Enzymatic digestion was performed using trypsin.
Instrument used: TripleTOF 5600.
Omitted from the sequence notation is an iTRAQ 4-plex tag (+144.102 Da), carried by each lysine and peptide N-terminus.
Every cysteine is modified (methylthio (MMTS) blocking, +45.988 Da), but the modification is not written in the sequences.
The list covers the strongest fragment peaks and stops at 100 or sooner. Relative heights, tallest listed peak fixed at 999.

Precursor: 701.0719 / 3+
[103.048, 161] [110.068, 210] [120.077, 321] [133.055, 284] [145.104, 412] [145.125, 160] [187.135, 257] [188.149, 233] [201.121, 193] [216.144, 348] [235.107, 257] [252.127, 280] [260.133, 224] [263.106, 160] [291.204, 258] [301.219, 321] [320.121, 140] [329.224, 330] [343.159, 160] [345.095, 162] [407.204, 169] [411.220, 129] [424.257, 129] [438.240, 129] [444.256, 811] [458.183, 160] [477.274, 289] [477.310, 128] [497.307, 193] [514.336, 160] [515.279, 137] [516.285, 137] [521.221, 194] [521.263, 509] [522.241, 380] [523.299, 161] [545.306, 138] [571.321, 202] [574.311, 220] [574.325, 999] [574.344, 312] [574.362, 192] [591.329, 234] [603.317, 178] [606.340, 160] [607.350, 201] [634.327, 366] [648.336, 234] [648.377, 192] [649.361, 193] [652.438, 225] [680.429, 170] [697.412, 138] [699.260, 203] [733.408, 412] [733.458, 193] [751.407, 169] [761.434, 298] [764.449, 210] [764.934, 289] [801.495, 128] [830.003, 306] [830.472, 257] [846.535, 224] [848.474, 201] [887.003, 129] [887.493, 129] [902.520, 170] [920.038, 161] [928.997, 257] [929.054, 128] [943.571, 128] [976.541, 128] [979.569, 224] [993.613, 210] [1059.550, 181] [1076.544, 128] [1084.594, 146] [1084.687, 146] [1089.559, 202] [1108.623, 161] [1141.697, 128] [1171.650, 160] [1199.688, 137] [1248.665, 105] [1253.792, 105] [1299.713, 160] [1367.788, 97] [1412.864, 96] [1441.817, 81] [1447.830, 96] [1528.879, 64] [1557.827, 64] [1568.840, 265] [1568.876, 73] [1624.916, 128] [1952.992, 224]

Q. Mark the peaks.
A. 188.149: a1 | 216.144: b1 | 329.224: b2 | 444.256: b3 | 477.274: y3 | 497.307: y6^2 | 574.325: y4 | 591.329: b4 | 648.336: b5 | 680.429: internal IFFK | 761.434: b6 | 764.449: b11^2 | 846.535: y5 | 848.474: b7 | 887.003: y13^2 | 993.613: y6 | 1108.623: b9 | 1624.916: b12

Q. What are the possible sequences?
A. AIDFGLSIFFKPGEK [confident]

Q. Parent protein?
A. Calcium-dependent protein kinase 13 (CPK13, Q8W4I7), residues 197 to 211.

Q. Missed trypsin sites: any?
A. No, none.